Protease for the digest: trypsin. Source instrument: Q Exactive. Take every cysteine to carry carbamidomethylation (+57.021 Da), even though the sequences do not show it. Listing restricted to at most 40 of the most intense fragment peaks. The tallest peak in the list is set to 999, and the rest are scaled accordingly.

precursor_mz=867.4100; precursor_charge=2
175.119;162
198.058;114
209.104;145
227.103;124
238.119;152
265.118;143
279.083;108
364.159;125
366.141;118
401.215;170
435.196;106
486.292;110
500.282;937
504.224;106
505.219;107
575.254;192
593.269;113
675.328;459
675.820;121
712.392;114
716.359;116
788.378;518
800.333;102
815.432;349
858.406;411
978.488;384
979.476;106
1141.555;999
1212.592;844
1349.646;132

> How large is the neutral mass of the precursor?
It is 1732.805 Da, since (m/z − 1.00728) × 2 gives that value.

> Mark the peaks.
175.119 -> y1 | 209.104 -> int(HA) | 227.103 -> int(PE) | 238.119 -> b3-H2O | 364.159 -> int(PEH) | 401.215 -> y3 | 435.196 -> int(PEHA) | 500.282 -> y4 | 504.224 -> b5-H2O | 575.254 -> b6-H2O | 593.269 -> b6 | 675.328 -> y11^2 | 716.359 -> y6 | 788.378 -> y13^2 | 815.432 -> y7 | 858.406 -> precursor-H2O^2 | 978.488 -> y8 | 1141.555 -> y9 | 1212.592 -> y10 | 1349.646 -> y11

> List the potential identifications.
GTPEHAYYVTDVPER, 0.99

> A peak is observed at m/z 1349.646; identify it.
m/z 1349.646 is labelled y11, which refers to the last 11 residues (HAYYVTDVPER), charge 1+.

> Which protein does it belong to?
Glutamate racemase (murI, Q1D0D5), residues 234 to 248.

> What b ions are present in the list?
b6.